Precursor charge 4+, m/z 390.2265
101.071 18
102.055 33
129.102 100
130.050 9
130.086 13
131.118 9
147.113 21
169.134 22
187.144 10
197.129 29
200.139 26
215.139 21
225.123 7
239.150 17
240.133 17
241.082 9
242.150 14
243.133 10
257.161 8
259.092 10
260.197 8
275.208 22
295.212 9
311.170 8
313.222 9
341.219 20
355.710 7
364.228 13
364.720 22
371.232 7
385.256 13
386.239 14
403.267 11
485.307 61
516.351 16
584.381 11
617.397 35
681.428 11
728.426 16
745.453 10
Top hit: AKIEEELQTLQKK (99%)
Calculated monoisotopic mass: 1556.8774 Da
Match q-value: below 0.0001
Neutral mass: 1556.877 Da
Order taken from the database: A1-K2, E4-L7
Interpreted peaks: 147.113 = y1, 275.208 = y2, 403.267 = y3, 516.351 = y4, 617.397 = y5, 745.453 = y6, 200.139 = b2, 313.222 = b3, 129.102 = y1-H2O, 130.086 = y1-NH3, 385.256 = y3-H2O, 386.239 = y3-NH3, 728.426 = y6-NH3, 364.228 = y6-H2O++, 364.720 = y6-NH3++, 295.212 = b3-H2O, 371.232 = int. KIE, 101.071 = imm(Q), 102.055 = imm(E)

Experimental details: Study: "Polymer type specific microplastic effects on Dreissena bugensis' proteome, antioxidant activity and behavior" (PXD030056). The biological source of the sample is Dreissena rostriformis bugensis. Sample conditions: material: digestive gland. Protease used: trypsin. The mass spectrometer was Q Exactive HF-X.